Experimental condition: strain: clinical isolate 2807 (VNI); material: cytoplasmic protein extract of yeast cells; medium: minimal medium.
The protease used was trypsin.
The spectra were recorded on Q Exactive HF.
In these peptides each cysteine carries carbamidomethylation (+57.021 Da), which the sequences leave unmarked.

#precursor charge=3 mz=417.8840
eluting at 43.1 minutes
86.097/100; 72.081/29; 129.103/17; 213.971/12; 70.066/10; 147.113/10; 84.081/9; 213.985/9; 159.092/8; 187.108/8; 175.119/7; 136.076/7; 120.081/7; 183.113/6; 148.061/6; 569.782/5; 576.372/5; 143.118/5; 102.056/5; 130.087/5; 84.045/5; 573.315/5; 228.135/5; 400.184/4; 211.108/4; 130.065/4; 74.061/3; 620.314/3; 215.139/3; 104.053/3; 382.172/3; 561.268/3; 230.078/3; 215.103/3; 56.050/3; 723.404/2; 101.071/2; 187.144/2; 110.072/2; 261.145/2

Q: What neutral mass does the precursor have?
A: Applying (m/z − 1.00728) × 3 yields 1250.630 Da.

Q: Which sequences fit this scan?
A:
- LNDWM[Oxidation]STLKK | 0.98

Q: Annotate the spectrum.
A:
86.097: Imm-L/I
129.103: y1-H2O
147.113: y1
84.081: Imm-K-NH3
159.092: Imm-W
569.782: y9 2+
576.372: y5
130.087: y1-NH3
228.135: b2
211.108: b2-NH3
74.061: y1 2+
215.139: int(TL)
104.053: Imm-M
561.268: y9-NH3 2+
230.078: int(ND)
723.404: y6
187.144: int(TL-CO)

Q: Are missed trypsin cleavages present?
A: No cut occurred after K9, so the count is 1.

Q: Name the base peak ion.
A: It is Imm-L/I at m/z 86.097: the immonium ion of leucine or isoleucine.

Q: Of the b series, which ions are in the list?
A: b2.

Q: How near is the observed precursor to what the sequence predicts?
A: The theoretical value, m/z 417.8849, yields a relative error of -2.2 ppm.